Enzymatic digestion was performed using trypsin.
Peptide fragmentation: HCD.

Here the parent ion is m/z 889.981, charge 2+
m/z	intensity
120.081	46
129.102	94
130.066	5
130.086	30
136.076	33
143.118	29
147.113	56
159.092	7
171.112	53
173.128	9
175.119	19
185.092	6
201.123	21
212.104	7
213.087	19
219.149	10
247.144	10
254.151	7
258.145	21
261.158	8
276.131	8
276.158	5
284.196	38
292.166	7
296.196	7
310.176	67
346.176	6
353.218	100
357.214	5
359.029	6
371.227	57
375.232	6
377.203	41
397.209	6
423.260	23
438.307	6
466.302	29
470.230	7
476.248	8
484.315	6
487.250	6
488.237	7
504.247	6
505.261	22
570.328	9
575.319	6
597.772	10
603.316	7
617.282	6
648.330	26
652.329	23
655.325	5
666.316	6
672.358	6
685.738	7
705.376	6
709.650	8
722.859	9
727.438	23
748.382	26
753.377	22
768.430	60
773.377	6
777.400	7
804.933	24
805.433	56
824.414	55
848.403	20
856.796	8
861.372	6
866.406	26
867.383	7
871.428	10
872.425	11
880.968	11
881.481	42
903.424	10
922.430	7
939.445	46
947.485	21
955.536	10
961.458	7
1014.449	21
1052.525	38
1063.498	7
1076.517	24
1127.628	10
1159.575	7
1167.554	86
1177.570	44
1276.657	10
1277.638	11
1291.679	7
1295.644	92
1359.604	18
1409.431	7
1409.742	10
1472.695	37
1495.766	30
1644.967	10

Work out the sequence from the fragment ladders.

Given a precursor m/z of 889.981 and a charge of 2+, the neutral mass equals 1777.947 Da.

y series read C-terminus first; origin at water plus a proton (19.018):
y1 147.113: +128.095 = K
y2 276.158: +129.045 = E
y3 377.203: +101.045 = T
y4 505.261: +128.058 = Q
y5 652.329: +147.068 = F
y6 753.377: +101.048 = T
y7 824.414: +71.037 = A
y8 939.445: +115.031 = a gap consistent with D
y9 1052.525: +113.080 = L/I
y10 1167.554: +115.029 = D
y11 1295.644: +128.090 = K
y13 1495.766: +200.122 = a gap that fits L/I + S, or T + V (order open)
Last y ion to whole peptide (MH+): 283.19 = an unassigned stretch

Series: b; read from: N-terminus; start: a proton (1.007):
b2 171.112: +170.105 = a gap that fits A + V, or G + L/I (order open)
b3 284.196: +113.084 = L/I
b4 371.227: +87.031 = S
b5 484.315: +113.088 = L/I
b7 727.438: +243.123 = a gap that fits D + K, or R + S (order open)
b9 955.536: +228.098 = a gap that fits D + L/I, or E + V, or M + P, or N + N (order open)
b11 1127.628: +172.092 = a gap that fits A + T (order open)

These steps get as far as [170.105]LSLKDL[115.031]ATFQTEK, leaving the gaps open. L stands for leucine or isoleucine, which have the same mass.

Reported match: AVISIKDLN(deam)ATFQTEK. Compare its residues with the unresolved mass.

170.105 = AV (calculated 170.106)
115.031 = N(deam) (calculated 115.027)
The whole peptide comes to 1777.946 Da, against 1777.947 measured.

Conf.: 0.99
Labelled peaks: 353.218 [b4-H2O], 129.102 [y1-H2O], 1295.644 [y11], 1167.554 [y10], 371.227 [b4], 147.113 [y1], 824.414 [y7], 171.112 [b2], 120.081 [Imm-F], 939.445 [y8], 377.203 [y3], 1052.525 [y9], 284.196 [b3], 130.086 [y1-NH3], 1495.766 [y13], 466.302 [b5-H2O], 143.118 [a2], 648.330 [y11++], 748.382 [y13++], 804.933 [y14++], 727.438 [b7], 652.329 [y5], 505.261 [y4], 753.377 [y6], 201.123 [int(IS)], 258.145 [y2-H2O], 1277.638 [y11-H2O], 880.968 [parent-H2O++], 955.536 [b9], 1127.628 [b11], 173.128 [int(IS-CO)], 488.237 [y4-NH3], 470.230 [y8++], 487.250 [y4-H2O], 484.315 [b5], 276.158 [y2], 357.214 [int(IKD)]